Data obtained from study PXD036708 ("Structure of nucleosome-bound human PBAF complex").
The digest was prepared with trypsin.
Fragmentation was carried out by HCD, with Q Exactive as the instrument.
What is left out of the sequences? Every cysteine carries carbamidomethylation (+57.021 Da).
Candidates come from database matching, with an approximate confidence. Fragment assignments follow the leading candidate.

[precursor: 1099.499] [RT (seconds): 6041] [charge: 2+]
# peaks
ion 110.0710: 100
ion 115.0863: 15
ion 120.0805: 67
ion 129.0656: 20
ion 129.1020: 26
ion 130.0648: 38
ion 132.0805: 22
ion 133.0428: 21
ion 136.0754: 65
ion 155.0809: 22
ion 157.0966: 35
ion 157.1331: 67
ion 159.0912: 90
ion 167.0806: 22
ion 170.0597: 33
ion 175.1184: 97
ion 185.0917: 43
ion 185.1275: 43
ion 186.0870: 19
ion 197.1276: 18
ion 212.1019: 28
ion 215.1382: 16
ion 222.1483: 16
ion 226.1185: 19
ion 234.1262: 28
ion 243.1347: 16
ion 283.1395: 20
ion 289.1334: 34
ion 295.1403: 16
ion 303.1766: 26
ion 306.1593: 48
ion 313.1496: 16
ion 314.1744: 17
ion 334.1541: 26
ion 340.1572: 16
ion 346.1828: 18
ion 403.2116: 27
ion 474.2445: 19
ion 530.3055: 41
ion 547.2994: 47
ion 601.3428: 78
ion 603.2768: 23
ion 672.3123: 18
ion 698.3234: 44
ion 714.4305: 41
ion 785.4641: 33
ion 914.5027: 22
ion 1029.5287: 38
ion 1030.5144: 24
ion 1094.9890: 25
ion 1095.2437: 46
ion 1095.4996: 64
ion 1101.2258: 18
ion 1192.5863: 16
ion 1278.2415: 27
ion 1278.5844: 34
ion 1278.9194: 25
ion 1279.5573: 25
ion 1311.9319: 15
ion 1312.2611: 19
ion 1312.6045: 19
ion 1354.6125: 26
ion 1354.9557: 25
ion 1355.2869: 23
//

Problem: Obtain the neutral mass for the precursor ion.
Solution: Result 2196.983 Da; calc: (m/z − 1.00728) × 2.

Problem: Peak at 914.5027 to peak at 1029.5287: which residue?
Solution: The observed gap, 115.0260, agrees with the residue mass of aspartate (D), 115.0269.

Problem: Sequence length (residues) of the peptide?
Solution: 18 amino acid residues.

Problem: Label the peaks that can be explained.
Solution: {"C(cam) immonium": 133.0428, "Y immonium": 136.0754, "y1": 175.1184, "y2": 303.1766, "y4": 530.3055, "y5": 601.3428, "y6": 714.4305, "y7": 785.4641, "y8": 914.5027, "y9": 1029.5287, "y10": 1192.5863}

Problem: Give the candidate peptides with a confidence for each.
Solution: {"QCQLEMESYDEAIANLQR": "90%"}

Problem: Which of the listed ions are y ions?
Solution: y1, y2, y4, y5, y6, y7, y8, y9 and y10.

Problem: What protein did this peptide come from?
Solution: E3 ubiquitin-protein ligase CHIP (STUB1, Q9UNE7), residues 102 to 119.

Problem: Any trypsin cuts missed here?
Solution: Zero.